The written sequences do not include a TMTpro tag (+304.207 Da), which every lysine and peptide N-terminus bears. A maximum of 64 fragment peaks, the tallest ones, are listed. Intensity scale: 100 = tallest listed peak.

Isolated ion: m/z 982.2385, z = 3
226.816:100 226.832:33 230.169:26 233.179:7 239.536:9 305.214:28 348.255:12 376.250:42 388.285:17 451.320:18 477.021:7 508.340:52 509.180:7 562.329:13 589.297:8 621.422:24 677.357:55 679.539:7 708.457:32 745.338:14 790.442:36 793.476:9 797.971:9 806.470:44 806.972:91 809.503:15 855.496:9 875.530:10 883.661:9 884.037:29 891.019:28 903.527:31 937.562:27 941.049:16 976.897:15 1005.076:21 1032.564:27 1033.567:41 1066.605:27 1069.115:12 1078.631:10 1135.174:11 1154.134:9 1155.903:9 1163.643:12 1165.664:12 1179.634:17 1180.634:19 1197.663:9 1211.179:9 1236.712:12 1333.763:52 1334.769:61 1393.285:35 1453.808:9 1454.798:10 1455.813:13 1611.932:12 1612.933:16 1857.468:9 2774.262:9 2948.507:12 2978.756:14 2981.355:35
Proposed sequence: AWDLLEFKPAVEGATSLGK
Match confidence: very strong
Precursor error: +1.5 ppm; Share of listed intensity explained: 49%; Bonds covered: 17 of 18; Protein's organism: Bdellovibrio bacteriovorus; Measured neutral mass: 2943.694 Da; Order taken from the database: G13-A14
Ions assigned: [(305.214, "tag ion"), (348.255, "a1"), (376.250, "b1"), (451.320, "y1"), (508.340, "y2"), (562.329, "b2"), (621.422, "y3"), (677.357, "b3"), (708.457, "y4"), (790.442, "b4"), (806.470, "b8^2"), (809.503, "y5"), (875.530, "a5"), (903.527, "b5"), (937.562, "y7"), (1032.564, "b6"), (1066.605, "y8"), (1154.134, "b16-NH3^2"), (1165.664, "y9"), (1179.634, "b7"), (1180.634, "b7+i"), (1236.712, "y10"), (1333.763, "y11"), (1334.769, "y11+i"), (1611.932, "b8"), (1612.933, "b8+i")]

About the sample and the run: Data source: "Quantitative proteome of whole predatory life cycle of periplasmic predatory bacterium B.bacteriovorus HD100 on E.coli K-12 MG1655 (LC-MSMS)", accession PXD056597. Species of origin: Bdellovibrio bacteriovorus HD100. Sample details: strain: HD100 and K-12 MG1655; material: cell pellet; genotype: wild type; medium: Ca/HEPES buffer. The peptides result from digestion with trypsin. The spectra were recorded on Orbitrap Fusion Lumos.